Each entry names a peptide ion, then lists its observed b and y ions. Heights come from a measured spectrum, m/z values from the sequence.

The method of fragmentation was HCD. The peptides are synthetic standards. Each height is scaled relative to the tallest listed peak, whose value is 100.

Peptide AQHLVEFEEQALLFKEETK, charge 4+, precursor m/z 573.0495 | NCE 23
147.113 2 y1
200.103 1 b2
248.160 10 y2
275.161 7 b5^2
337.162 4 b3
339.682 23 b6^2
391.208 4 y6^2
402.896 2 y10^3
413.216 20 b7^2
445.910 5 y11^3
447.750 9 y7^2
450.246 11 b4
477.738 26 b8^2
488.924 6 y12^3
504.292 8 y8^2
506.246 2 y4
537.947 37 y13^3
539.811 25 y9^2
542.259 9 b9^2
549.314 25 b5
580.961 3 y14^3
603.840 41 y10^2
606.288 3 b10^2
613.984 1 y15^3
634.341 2 y5
641.807 3 b11^2
668.361 100 y11^2
678.357 43 b6
697.365 4 y17^3
698.349 2 b12^2
732.883 65 y12^2
781.409 4 y6
806.417 40 y13^2
825.425 14 b7
870.938 12 y14^2
894.493 3 y7
954.468 6 b8
1007.577 2 y8

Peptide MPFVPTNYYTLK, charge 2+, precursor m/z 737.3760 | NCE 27
147.113 4 y1
229.101 5 b2
260.197 3 y2
361.245 2 y3
376.169 39 b3
475.237 28 b4
500.261 8 y8^2
524.308 2 y4
549.795 3 y9^2
572.290 1 b5
671.856 15 y11^2
902.462 3 y7
999.515 100 y8
1098.583 12 y9
1245.651 11 y10
1342.704 5 y11

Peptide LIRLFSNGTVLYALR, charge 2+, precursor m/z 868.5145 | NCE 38
175.119 100 y1
227.175 21 b2
288.203 10 y2
359.240 12 y3
383.277 39 b3
501.790 5 b9^2
522.303 11 y4
635.388 8 y5
643.429 6 b5
734.456 9 y6
755.430 20 y13^2
844.504 7 b7
892.525 24 y8
1002.573 17 b9
1006.568 23 y9
1093.600 48 y10
1101.641 41 b10
1214.726 32 b11
1240.668 47 y11
1353.753 47 y12
1448.826 15 b13
1561.910 8 b14

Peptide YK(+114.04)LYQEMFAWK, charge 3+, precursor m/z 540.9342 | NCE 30
136.074 59 Imm-Y
147.113 19 y1
276.152 8 y4^2
333.192 46 y2
341.673 11 y5^2
404.229 41 y3
405.711 9 b5^2
406.208 25 b2
470.223 8 y7^2
519.293 42 b3
551.298 96 y4
682.338 100 y5
810.414 19 b5
811.381 61 y6
939.439 41 y7
1070.498 5 b7

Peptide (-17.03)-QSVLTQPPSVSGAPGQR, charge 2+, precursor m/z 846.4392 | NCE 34
175.119 7 y1
298.140 6 b3
411.224 10 b4
457.252 17 y4
478.251 8 y10^2
512.271 11 b5
526.778 48 y11^2
528.289 2 y5
585.310 6 y6
672.342 14 y7
771.411 6 y8
858.443 7 y9
955.496 14 y10
1052.548 100 y11
1180.607 6 y12
1281.655 3 y13

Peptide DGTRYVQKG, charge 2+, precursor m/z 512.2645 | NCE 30
173.056 4 b2
204.134 46 y2
332.193 5 y3
410.701 4 b7^2
430.204 7 b4
431.261 3 y4
454.751 30 y8^2
474.749 5 b8^2
593.268 13 b5
692.336 64 b6
820.395 100 b7

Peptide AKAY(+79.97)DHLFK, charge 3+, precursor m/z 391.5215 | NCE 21
147.113 6 y1
200.139 6 b2
272.666 6 y4^2
294.181 9 y2
383.650 13 b6^2
407.265 8 y3
440.192 13 b7^2
451.694 6 y6^2
487.213 100 y7^2
513.726 7 b8^2
544.324 2 y4
551.260 14 y8^2
629.233 4 b5
659.351 3 y5
766.292 5 b6

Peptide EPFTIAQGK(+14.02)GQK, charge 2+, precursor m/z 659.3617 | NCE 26
147.113 10 y1
227.103 5 b2
332.193 5 y3
374.171 2 b3
422.256 3 y8^2
472.780 14 y9^2
475.219 4 b4
531.325 24 y5
546.314 27 y10^2
588.303 9 b5
594.840 51 y11^2
730.421 100 y7
843.505 27 y8
944.552 24 y9
1091.621 10 y10
1171.611 3 b11

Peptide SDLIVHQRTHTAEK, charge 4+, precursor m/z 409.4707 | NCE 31
147.113 24 y1
203.066 26 b2
276.155 10 y2
316.150 7 b3
347.193 11 y3
369.860 26 y9^3
397.214 4 b7^2
402.883 28 y10^3
421.728 6 y7^2
429.234 2 b4
430.230 3 b11^3
440.577 23 y11^3
448.240 10 y4
478.272 18 y12^3
485.757 24 y8^2
516.615 7 y13^3
554.286 89 y9^2
585.299 3 y5
603.821 100 y10^2
660.363 42 y11^2
686.347 3 y6
842.448 5 y7
970.506 8 y8
1107.565 2 y9

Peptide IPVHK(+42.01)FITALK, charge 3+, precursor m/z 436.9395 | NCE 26
147.113 8 y1
260.197 4 y2
331.234 3 y3
382.726 2 b6^2
431.773 2 y7^2
432.282 10 y4
500.303 32 y8^2
545.366 6 y5
549.837 12 y9^2
598.364 100 y10^2
692.434 6 y6
764.445 4 b6
862.540 8 y7
999.599 7 y8
1049.614 3 b9

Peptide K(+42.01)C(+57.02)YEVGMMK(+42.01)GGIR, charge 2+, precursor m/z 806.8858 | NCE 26
175.119 4 y1
331.143 44 b2
345.224 4 y3
402.246 16 y4
494.207 18 b3
572.352 12 y5
623.249 28 b4
703.392 14 y6
721.833 1 y12^2
722.318 11 b5
779.339 2 b6
834.432 13 y7
891.454 100 y8
910.380 2 b7
990.522 45 y9
1119.565 31 y10
1211.526 3 b9
1282.628 63 y11
1442.659 14 y12

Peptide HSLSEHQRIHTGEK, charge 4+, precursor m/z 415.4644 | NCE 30
147.113 84 y1
225.098 91 b2
325.830 21 b8^3
333.177 48 y3
338.182 24 b3
346.162 16 b6^2
369.200 63 y9^3
409.211 20 b10^3
420.738 11 y7^2
434.225 73 y4
441.225 31 y11^3
442.894 20 b11^3
461.901 27 b12^3
478.920 38 y12^3
484.767 80 y8^2
488.241 47 b8^2
504.915 62 b13^3
507.930 24 y13^3
544.783 52 b9^2
553.297 85 y9^2
554.257 55 b5
571.283 16 y5
613.313 30 b10^2
617.818 19 y10^2
661.334 100 y11^2
717.876 17 y12^2
1521.777 13 y13